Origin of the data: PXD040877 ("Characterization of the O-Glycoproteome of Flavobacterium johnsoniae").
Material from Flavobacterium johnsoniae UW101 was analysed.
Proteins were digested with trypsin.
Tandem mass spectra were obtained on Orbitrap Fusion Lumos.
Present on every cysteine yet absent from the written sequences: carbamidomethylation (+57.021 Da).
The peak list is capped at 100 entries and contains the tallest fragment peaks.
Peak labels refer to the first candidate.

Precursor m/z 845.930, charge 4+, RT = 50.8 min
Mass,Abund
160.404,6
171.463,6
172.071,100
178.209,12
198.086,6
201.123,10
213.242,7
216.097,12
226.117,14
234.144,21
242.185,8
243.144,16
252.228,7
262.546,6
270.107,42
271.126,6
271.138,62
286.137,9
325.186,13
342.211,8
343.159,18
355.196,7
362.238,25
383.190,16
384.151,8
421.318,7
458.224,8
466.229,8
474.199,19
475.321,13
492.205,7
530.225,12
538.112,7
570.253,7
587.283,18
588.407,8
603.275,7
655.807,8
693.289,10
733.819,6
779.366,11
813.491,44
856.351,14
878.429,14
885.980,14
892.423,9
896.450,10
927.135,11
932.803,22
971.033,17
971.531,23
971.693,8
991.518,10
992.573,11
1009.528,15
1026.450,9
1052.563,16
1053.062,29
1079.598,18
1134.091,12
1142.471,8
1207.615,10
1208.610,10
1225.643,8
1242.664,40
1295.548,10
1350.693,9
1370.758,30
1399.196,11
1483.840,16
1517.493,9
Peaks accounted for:
234.144: y2 +SK
362.238: y3 +K
475.321: y4 +I
588.407: y5 +L
992.573: y8 +FQE
1079.598: y9 +S
1242.664: y10 +Y
1370.758: y11 +K
1483.840: y12 +I
885.980: y15²⁺ +DAT
971.033: y17²⁺ +GI
1052.563: y18²⁺ +Y
1134.091: y19²⁺ +Y
1207.615: y20²⁺ +M[Oxidation]
932.803: y24³⁺
172.071: b2 +GN
271.138: b3 +V
1225.643: y10-NH3
243.144: a3
198.086: TN-H2O internal
201.123: VT internal
216.097: TN internal
242.185: IK internal
270.107: PGD internal
286.137: GDL internal
383.190: PGDL internal
384.151: YYG internal
492.205: SFQE internal
530.225: PGDLM[Oxidation] internal
693.289: PGDLM[Oxidation]Y internal
971.531: y17²⁺+i
1053.062: y18²⁺+i
Putative peptide: GNVVTNPGDLM[Oxidation]YYGIDATIKYSFQELIKSK [99%]
Theoretical neutral mass: 3379.7010 Da; Intensity explained: 61%; Cleavages seen: 17 of 29; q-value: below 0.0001; Protein: OmpA/MotB domain protein (Fjoh_0697, A5FM39); Location: 111-140; Protein's organism: Flavobacterium johnsoniae; Measured neutral mass: 3379.691 Da; Order not shown by the fragments: G1-N2, V4-N6, P7-L10, G14-I15, D16-T18, F23-E25, S29-K30